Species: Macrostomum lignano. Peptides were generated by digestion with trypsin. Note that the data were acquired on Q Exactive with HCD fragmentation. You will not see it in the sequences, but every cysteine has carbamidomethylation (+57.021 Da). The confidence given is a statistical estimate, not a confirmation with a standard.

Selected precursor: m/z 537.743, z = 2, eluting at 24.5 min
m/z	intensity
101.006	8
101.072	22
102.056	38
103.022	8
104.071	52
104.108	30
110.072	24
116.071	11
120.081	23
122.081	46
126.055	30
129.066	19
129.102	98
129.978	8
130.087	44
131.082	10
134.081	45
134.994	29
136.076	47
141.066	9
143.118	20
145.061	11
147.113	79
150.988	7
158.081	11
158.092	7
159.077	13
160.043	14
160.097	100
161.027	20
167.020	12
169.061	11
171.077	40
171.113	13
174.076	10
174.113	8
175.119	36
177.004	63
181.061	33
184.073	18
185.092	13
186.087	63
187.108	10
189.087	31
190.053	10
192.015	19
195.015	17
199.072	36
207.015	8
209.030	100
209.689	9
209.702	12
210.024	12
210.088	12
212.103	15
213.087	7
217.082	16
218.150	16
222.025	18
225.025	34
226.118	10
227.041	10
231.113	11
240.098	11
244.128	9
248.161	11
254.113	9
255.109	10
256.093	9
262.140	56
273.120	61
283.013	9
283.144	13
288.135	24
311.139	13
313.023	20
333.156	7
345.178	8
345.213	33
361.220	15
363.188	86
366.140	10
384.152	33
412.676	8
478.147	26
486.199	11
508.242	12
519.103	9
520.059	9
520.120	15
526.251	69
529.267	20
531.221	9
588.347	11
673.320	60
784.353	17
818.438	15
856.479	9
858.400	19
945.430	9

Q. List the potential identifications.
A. ESGQFYTDK - 99%

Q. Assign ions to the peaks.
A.
* 147.113 = y1
* 262.140 = y2
* 363.188 = y3
* 526.251 = y4
* 673.320 = y5
* 858.400 = y7
* 945.430 = y8
* 217.082 = b2
* 129.102 = y1-H2O
* 130.087 = y1-NH3
* 244.128 = y2-H2O
* 345.178 = y3-H2O
* 508.242 = y4-H2O
* 784.353 = y6-NH3
* 199.072 = b2-H2O
* 256.093 = b3-H2O
* 384.152 = b4-H2O
* 531.221 = b5-H2O
* 102.056 = a1
* 189.087 = a2
* 255.109 = int(SGQ-H2O)
* 273.120 = int(SGQ)
* 333.156 = int(GQF)
* 101.072 = imm Q
* 120.081 = imm F
* 136.076 = imm Y

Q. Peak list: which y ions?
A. y1, y2, y3, y4, y5, y7 and y8.

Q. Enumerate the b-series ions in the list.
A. b2.

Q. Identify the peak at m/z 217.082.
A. It is b2 at m/z 217.082: the first 2 residues (ES), charge 1+.

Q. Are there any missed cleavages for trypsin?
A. The peptide contains none.